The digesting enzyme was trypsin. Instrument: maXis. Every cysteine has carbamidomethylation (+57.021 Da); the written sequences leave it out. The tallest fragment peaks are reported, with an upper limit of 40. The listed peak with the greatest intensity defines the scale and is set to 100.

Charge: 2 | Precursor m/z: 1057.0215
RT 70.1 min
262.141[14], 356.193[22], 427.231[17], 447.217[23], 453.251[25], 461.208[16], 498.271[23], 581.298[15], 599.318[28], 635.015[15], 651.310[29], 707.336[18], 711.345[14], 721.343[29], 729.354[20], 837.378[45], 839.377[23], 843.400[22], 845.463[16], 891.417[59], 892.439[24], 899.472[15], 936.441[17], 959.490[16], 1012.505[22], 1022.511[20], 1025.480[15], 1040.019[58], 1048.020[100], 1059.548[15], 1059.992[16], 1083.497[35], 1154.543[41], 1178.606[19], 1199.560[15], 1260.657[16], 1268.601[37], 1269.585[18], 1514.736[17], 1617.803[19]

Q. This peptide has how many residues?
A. Number of residues: 20.

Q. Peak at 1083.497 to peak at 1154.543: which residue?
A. The residue matching the gap of 71.046 is alanine (A), residue mass 71.037.

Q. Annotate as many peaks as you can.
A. 262.14 = y2 +DK, 447.22 = y4 +GQ, 651.31 = y6 +GF, 837.38 = y8 +N(deam)A, 936.44 = y9 +V, 1083.50 = y10 +F, 1154.54 = y11 +A, 1268.60 = y12 +N, 1514.74 = y14 +FV, 356.19 = b3 +QNL, 427.23 = b4 +A, 498.27 = b5 +A, 599.32 = b6 +T, 845.46 = b8 +FV, 959.49 = b9 +N, 581.30 = b6-H2O, 729.35 = b7-NH3, 1012.51 = b10-H2O, 1048.02 = prec-H2O++

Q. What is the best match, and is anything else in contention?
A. QNLAATFVNAFVN(deam)AGFGQDK
Chance of being right: 0.95
Alternatives: none close

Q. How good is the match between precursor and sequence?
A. Error +0.4 ppm vs. calculated m/z 1057.0211.

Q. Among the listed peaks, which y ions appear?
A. y2, y4, y6, y8, y9, y10, y11, y12 and y14.

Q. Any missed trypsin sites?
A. No missed cleavages.

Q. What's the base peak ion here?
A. At m/z 1048.020: prec-H2O++, corresponding to the whole peptide after loss of water.